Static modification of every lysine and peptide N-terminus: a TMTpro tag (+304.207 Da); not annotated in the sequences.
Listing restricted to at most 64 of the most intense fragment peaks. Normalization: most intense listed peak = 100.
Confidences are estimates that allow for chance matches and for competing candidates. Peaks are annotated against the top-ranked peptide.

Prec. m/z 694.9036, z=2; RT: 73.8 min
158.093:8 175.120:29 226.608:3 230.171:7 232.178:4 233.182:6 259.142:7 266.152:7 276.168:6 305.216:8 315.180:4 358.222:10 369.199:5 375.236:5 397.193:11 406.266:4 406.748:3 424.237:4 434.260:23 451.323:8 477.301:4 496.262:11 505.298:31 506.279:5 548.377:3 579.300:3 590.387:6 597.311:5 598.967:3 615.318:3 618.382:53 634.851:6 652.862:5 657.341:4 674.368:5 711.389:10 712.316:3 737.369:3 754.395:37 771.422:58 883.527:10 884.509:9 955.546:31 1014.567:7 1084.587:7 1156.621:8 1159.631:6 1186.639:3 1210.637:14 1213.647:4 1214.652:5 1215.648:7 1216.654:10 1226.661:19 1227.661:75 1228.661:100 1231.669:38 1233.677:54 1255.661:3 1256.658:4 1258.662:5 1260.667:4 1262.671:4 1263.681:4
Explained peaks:
175.120: y1 +R
276.168: y2 +T
375.236: y3 +V
506.279: y4 +M
674.368: y6 +PA
771.422: y7 +P
884.509: y8 +L
955.546: y9 +A
434.260: b1 +E
505.298: b2 +A
618.382: b3 +L
883.527: b6 +PPA
1014.567: b7 +M
158.093: y1-NH3
259.142: y2-NH3
657.341: y6-NH3
754.395: y7-NH3
406.266: a1
477.301: a2
590.387: a3
266.152: internal PPA
397.193: internal PPAM
496.262: internal PPAMV
597.311: internal PPAMVT
305.216: cleaved tag
Best match: EALPPAMVTR
Conf.: 99%
Other candidates: nothing close
Modifications: only the fixed ones; Chemical formula: C55[13C]7H106N14[15N]2O17S; Calculated mass: 1387.7818 Da; Precursor error: +7.8 ppm; Bonds covered: 8 of 9; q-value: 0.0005; Organism: Mus musculus; Order not fixed by the main ion series: P5-A6

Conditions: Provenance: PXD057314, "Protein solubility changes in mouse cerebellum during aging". Species: Mus musculus. For digestion, trypsin was used. The fragmentation method was HCD, and the measurements were made on Orbitrap Exploris 480.